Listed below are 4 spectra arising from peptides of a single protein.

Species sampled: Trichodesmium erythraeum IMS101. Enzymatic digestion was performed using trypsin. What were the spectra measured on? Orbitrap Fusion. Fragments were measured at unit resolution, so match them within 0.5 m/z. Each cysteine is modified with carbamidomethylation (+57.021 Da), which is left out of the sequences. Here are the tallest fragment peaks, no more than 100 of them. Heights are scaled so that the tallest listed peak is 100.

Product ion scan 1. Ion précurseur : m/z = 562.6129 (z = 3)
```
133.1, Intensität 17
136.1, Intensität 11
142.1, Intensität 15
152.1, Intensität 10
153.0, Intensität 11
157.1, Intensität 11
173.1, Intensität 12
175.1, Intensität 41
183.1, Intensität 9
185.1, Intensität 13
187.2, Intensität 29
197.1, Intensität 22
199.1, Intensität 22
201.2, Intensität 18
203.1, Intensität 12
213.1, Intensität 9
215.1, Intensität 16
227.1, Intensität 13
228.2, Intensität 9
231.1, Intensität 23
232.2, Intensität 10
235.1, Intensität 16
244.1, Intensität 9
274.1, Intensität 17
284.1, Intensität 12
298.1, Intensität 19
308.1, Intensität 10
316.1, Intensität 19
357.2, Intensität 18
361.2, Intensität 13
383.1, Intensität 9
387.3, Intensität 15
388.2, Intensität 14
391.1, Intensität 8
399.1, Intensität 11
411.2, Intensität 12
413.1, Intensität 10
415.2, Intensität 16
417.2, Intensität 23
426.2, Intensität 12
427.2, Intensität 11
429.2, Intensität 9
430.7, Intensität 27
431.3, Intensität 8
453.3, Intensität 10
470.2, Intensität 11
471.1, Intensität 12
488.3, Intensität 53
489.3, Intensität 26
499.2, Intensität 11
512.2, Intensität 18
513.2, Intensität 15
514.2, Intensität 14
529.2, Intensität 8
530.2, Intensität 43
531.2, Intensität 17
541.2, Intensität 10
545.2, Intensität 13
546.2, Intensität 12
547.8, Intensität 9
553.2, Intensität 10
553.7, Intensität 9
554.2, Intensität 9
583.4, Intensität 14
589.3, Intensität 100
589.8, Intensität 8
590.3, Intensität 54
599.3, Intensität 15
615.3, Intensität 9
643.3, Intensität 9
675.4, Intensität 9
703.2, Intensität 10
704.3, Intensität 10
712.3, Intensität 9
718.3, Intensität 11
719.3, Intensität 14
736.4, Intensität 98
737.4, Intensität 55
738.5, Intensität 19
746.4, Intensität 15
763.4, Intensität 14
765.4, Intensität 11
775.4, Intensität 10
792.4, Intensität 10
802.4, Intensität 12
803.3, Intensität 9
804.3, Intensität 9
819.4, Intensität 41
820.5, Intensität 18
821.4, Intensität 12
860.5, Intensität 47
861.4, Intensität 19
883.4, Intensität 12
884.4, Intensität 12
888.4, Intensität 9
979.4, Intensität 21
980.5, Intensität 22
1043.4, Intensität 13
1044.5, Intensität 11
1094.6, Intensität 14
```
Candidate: LTEADICM[Oxidation]FTTLVR
How sure: 0.99
Close rivals: none in contention
Labelled peaks:
- y_5, 589.3
- y_6, 736.4
- y_6 isotope, 737.4
- y_4, 488.3
- b_5, 530.2
- y_1, 175.1
- b_2-H2O, 197.1
- a_3, 316.1
- b_5 isotope, 531.2
- y_2, 274.1
- b_2, 215.1
- b_4, 415.2
- y_3, 387.3
- y_6-NH3, 719.3
- y_8, 1043.4
- y_7, 883.4
- y_1-H2O, 157.1
- b_6, 643.3

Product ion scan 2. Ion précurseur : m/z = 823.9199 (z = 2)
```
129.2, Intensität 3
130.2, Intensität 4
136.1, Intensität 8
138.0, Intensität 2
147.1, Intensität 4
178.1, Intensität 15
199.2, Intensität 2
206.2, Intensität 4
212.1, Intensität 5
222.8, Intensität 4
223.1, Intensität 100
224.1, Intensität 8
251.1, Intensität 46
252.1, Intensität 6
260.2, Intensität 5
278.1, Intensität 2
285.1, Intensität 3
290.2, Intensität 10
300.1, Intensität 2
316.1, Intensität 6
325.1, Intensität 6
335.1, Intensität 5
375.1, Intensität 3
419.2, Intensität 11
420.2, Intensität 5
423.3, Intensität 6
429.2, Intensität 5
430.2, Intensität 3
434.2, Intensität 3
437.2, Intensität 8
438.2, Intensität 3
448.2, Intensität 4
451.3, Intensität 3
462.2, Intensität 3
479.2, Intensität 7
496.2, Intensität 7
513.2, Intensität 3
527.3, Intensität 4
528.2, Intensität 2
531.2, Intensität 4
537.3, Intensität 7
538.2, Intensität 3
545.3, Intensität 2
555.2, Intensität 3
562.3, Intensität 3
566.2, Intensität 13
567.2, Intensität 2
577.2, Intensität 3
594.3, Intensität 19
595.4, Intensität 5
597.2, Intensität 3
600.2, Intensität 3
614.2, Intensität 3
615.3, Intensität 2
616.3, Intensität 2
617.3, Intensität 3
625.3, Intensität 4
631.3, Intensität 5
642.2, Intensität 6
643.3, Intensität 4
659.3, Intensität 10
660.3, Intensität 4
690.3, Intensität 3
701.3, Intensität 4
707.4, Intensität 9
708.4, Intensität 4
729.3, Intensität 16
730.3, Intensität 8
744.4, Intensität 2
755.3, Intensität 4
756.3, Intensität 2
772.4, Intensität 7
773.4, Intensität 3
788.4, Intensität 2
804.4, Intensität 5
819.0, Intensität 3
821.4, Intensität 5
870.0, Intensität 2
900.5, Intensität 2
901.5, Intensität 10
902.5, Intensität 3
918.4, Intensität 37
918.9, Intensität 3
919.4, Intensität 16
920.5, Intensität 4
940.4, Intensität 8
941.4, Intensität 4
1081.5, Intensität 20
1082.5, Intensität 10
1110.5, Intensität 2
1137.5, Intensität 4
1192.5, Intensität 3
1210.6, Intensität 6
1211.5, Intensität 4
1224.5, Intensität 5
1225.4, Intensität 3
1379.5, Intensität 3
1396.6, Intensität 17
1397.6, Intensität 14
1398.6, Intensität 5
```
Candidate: HIWEYPNLGNYLK
How sure: 0.99
Close rivals: none in contention
Labelled peaks:
- a_2, 223.1
- b_2, 251.1
- y_8, 918.4
- y_9, 1081.5
- y_5, 594.3
- y_11, 1396.6
- b_5, 729.3
- y_11 isotope, 1397.6
- b_4, 566.2
- b_3-H2O, 419.2
- y_8-NH3, 901.5
- y_9 isotope, 1082.5
- y_6, 707.4
- imm Y, 136.1
- b_7, 940.4
- b_3, 437.2
- b_5 isotope, 730.3
- y_4, 537.3
- y_10, 1210.6
- y_3, 423.3
- y_2, 260.2
- y_5 isotope, 595.4
- y_7, 821.4
- b_10, 1224.5
- y_7-NH3, 804.4
- b_7 isotope, 941.4
- y_6 isotope, 708.4
- y_1, 147.1
- a_5, 701.3
- y_10 isotope, 1211.5
- y_8-NH3 isotope, 902.5
- y_10-H2O, 1192.5
- y_1-H2O, 129.2
- b_10 isotope, 1225.4
- b_3 isotope, 438.2
- b_4 isotope, 567.2
- b_9, 1110.5

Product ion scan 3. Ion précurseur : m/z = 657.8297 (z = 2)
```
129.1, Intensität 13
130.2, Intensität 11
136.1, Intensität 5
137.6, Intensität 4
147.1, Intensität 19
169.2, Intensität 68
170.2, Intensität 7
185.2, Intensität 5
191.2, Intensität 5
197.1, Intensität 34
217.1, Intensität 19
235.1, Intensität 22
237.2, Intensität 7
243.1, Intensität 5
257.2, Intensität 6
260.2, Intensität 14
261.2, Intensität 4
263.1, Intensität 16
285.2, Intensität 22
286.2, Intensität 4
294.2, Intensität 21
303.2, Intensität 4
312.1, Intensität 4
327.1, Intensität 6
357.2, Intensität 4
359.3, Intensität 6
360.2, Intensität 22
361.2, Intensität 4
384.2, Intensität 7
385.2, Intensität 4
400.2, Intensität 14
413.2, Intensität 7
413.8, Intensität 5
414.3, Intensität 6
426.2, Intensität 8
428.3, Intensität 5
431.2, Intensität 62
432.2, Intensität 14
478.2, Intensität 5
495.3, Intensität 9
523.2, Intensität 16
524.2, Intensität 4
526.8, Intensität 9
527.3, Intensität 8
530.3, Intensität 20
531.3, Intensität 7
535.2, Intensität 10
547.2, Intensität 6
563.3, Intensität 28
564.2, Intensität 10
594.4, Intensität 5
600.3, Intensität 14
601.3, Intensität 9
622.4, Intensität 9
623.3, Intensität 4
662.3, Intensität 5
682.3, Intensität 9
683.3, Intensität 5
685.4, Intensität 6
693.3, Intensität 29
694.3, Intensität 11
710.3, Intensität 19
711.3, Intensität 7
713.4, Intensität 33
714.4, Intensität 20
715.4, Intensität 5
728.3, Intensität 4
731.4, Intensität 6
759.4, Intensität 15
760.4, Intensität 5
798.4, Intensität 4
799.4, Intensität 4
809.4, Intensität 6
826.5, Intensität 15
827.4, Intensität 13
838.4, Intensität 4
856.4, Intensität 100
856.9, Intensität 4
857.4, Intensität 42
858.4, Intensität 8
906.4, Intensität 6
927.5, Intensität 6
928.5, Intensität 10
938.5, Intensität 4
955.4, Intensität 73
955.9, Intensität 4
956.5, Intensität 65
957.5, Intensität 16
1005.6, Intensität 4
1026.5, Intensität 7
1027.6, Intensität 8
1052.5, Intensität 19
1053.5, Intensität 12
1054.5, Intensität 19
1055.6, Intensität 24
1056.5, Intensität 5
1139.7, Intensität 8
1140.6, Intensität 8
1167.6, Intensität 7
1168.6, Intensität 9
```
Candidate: FDPVYYVHFK
How sure: 0.99
Close rivals: none in contention
Labelled peaks:
- y_6, 856.4
- y_7, 955.4
- y_3, 431.2
- y_5, 693.3
- b_3, 360.2
- a_2, 235.1
- y_2, 294.2
- y_4, 530.3
- y_8, 1052.5
- y_1, 147.1
- b_2, 263.1
- y_3 isotope, 432.2
- y_1-H2O, 129.1
- y_8 isotope, 1053.5
- y_5 isotope, 694.3
- y_8²⁺, 526.8
- b_5, 622.4
- b_9, 1168.6
- y_4 isotope, 531.3
- y_9, 1167.6
- y_3-H2O, 413.2
- y_7²⁺, 478.2
- imm Y, 136.1
- y_7-NH3, 938.5
- b_3 isotope, 361.2
- b_5 isotope, 623.3

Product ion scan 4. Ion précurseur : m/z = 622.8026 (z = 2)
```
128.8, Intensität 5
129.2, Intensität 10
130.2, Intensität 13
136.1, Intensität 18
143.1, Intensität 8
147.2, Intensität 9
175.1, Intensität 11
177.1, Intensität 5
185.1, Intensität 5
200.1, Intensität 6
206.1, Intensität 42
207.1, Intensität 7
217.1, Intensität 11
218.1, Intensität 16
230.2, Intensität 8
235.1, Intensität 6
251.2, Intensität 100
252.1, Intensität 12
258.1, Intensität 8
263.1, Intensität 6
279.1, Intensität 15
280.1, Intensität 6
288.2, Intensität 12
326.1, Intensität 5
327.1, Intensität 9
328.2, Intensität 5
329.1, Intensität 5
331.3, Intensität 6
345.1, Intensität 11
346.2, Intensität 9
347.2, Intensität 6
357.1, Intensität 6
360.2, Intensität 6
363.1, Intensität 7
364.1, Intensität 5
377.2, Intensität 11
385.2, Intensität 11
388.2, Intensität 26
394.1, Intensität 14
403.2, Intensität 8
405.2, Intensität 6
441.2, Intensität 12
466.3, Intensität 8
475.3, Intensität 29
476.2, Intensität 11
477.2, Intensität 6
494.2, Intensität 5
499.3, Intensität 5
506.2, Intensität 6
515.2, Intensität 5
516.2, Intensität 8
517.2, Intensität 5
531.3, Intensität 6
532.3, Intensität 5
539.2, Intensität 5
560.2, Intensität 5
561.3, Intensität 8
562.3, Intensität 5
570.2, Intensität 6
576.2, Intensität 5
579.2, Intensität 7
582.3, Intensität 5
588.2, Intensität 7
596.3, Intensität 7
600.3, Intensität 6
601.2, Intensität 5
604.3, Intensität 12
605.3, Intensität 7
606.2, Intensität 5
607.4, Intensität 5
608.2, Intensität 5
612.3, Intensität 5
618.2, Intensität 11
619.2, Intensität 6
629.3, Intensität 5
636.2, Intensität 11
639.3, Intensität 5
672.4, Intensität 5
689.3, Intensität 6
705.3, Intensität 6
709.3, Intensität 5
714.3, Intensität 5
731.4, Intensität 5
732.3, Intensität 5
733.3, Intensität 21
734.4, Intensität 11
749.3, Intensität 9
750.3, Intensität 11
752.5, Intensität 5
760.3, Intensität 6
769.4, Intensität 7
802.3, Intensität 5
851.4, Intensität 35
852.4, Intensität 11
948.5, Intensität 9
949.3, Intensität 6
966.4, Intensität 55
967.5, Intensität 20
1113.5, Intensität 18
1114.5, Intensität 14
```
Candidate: MFDTQFSGIAK
How sure: 0.99
Close rivals: none in contention
Labelled peaks:
- a_2, 251.2
- y_9, 966.4
- y_8, 851.4
- y_5, 475.3
- y_4, 388.2
- y_7-NH3, 733.3
- y_9 isotope, 967.5
- y_10, 1113.5
- y_2, 218.1
- b_2, 279.1
- y_10 isotope, 1114.5
- b_3, 394.1
- y_6-H2O, 604.3
- y_7, 750.3
- y_8 isotope, 852.4
- y_5 isotope, 476.2
- y_7-NH3 isotope, 734.4
- y_1, 147.2
- y_3, 331.3
- y_2-H2O, 200.1
- y_7-H2O, 732.3

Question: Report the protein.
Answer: Glutathione S-transferase-like (Tery_4511, Q10W78).

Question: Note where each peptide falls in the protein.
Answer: MFDTQFSGIAK (149-159), LTEADICMFTTLVR (229-242), FDPVYYVHFK (243-252), HIWEYPNLGNYLK (257-269).

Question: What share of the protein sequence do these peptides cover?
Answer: 48 of the 320 residues, or 15%.